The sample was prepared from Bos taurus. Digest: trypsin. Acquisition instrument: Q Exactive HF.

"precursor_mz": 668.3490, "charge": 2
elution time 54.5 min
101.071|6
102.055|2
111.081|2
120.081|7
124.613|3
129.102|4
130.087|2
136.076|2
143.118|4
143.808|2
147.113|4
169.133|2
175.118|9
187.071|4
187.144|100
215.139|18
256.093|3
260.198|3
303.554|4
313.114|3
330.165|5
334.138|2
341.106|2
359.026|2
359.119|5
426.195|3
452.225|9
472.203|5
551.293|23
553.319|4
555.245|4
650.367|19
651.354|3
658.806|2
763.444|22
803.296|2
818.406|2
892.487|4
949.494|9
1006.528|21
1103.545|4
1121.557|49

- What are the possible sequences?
  TLDGGELVVNYR [near certain]

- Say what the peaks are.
  102.055 → imm. E
136.076 → imm. Y
175.118 → y(1)
187.071 → int. GE
187.144 → a(2)
215.139 → b(2)
330.165 → b(3)
359.119 → int. DGGE
426.195 → b(5)-H2O
452.225 → y(3)
551.293 → y(4)
555.245 → b(6)-H2O
650.367 → y(5)
763.444 → y(6)
892.487 → y(7)
1006.528 → y(9)
1103.545 → y(10)-H2O
1121.557 → y(10)

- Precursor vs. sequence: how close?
  +0.3 ppm, based on a calculated m/z of 668.3488.

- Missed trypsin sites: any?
  There are none.

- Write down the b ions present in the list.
  b2 and b3.